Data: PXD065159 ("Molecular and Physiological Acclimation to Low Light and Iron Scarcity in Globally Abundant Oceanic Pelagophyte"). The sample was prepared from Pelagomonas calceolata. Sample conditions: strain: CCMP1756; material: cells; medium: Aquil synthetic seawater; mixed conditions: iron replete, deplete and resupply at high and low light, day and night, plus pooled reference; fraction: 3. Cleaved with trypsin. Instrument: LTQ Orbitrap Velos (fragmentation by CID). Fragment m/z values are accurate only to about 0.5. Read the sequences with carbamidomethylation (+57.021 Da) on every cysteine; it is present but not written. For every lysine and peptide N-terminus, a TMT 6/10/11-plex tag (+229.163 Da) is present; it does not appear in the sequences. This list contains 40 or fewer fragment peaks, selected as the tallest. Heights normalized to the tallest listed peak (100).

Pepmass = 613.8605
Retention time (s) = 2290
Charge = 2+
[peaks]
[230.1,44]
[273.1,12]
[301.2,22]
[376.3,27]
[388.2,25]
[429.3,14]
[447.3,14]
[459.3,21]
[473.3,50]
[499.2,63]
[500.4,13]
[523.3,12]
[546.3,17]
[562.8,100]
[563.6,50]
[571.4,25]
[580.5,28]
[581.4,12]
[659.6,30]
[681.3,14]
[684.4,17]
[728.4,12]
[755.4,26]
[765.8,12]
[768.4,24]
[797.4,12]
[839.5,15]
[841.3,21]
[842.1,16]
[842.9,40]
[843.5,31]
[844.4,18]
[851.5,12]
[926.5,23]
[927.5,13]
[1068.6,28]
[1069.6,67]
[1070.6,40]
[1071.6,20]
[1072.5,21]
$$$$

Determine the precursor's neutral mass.
1225.706 Da, calculated as (m/z − 1.00728) × 2.

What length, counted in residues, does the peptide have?
8 residues.

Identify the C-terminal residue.
Lysine (K).

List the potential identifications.
ASASTGFK, 99%

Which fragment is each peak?
273.1 -> a1; 301.2 -> b1; 376.3 -> y1; 388.2 -> b2; 459.3 -> b3; 523.3 -> y2; 546.3 -> b4; 681.3 -> y4; 768.4 -> y5; 839.5 -> y6; 851.5 -> b7; 926.5 -> y7; 927.5 -> y7 13C